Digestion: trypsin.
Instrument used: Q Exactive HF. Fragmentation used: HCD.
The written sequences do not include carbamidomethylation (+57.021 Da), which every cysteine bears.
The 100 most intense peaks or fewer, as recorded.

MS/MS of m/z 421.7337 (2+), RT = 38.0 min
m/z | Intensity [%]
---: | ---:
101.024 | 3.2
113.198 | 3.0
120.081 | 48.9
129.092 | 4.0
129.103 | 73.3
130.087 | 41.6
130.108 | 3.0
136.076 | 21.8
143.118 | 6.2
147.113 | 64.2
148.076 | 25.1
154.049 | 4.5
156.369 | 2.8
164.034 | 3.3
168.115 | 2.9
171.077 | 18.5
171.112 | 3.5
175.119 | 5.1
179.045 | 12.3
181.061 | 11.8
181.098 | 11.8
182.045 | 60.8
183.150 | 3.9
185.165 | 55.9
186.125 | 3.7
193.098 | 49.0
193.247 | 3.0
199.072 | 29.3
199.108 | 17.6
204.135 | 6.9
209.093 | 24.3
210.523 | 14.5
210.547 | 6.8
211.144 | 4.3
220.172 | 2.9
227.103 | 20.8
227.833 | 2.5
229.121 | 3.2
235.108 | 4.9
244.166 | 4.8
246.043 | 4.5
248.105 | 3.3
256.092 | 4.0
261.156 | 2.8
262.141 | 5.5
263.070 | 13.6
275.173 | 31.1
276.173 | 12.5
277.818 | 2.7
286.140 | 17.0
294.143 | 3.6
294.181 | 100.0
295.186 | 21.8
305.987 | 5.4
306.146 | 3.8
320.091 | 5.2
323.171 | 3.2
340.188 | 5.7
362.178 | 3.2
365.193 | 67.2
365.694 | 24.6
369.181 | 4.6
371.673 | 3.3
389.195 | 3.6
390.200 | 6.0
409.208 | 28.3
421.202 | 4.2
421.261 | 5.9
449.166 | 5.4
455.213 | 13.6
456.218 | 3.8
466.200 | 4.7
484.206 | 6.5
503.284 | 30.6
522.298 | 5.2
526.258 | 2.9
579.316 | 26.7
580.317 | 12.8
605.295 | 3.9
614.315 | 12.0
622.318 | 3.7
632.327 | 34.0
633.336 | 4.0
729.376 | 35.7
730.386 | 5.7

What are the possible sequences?
- LPELN[Deamidated]AGK | 99%

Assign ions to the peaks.
129.103: y1-18
130.087: y1-17
130.108: y1-18 isotope
147.113: y1
183.150: a2
186.125: y2-18
204.135: y2
211.144: b2
275.173: y3
340.188: b3
365.193: y7^2+
365.694: y7^2+ isotope
390.200: y4
455.213: int. PELN[Deamidated]
456.218: int. PELN[Deamidated] isotope
503.284: y5
614.315: y6-18
632.327: y6
633.336: y6 isotope
729.376: y7
730.386: y7 isotope

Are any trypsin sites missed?
None present.

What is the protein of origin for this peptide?
Coenzyme A disulfide reductase (CoA-disulfide reductase) (CoADR) (CD630_17970, Q187A7), residues 332 to 339.

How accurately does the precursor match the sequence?
The calculated m/z comes out at 421.7345, for an error of -2.0 ppm.

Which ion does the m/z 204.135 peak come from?
Ion: y2. m/z: 204.135. Corresponds to the last 2 residues (GK), charge 1+.